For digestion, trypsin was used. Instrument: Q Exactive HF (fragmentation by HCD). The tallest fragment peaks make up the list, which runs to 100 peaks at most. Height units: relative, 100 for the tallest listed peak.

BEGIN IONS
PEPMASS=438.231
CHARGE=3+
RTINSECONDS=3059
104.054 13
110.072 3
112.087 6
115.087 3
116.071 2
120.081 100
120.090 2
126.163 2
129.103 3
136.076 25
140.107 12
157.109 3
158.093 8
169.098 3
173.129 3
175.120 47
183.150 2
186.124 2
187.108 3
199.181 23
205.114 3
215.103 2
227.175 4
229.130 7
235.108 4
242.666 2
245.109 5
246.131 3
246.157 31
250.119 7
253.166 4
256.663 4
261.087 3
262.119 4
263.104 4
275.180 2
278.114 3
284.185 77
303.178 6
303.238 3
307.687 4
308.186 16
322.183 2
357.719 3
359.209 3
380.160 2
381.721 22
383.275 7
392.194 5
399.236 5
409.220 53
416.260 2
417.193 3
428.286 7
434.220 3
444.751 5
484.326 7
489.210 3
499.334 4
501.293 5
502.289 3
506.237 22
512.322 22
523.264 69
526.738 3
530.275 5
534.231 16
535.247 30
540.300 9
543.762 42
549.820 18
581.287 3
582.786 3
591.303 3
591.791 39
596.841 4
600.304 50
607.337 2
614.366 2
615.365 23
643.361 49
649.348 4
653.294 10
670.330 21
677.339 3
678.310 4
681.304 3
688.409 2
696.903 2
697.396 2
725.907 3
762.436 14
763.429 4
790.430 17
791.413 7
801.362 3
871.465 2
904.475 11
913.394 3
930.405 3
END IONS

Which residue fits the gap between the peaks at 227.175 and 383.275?
Measured gap 156.100 versus residue mass 156.101: a match to arginine (R).

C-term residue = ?
Arginine, R.

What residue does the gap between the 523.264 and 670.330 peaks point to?
The match is phenylalanine (F): gap 147.066, residue mass 147.068.

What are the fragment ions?
- imm M, 104.05
- imm R-17, 112.09
- imm F, 120.08
- imm Y, 136.08
- y1-18, 157.11
- y1-17, 158.09
- y1, 175.12
- a2, 199.18
- y3^2, 205.11
- b2, 227.18
- y2-17, 229.13
- internal YA, 235.11
- y2, 246.16
- internal NY-28, 250.12
- b4^2, 256.66
- internal FN, 262.12
- internal NY, 278.11
- b5^2, 322.18
- b3, 383.28
- y3-17, 392.19
- internal IRE, 399.24
- y3, 409.22
- internal REM, 417.19
- a4, 484.33
- y4-17, 506.24
- b4, 512.32
- y4, 523.26
- internal IREM, 530.28
- y8-17^2, 535.25
- y8^2, 543.76
- y9-18^2, 591.30
- y9-17^2, 591.79
- y9^2, 600.30
- a5, 615.37
- b5, 643.36
- y5, 670.33
- a6, 762.44
- b6, 790.43
- b7, 904.48
- y7-17, 913.39

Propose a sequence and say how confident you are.
- LIREMFNYAR (prob. 0.99)

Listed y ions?
y1, y2, y3, y4, y5, y8 and y9.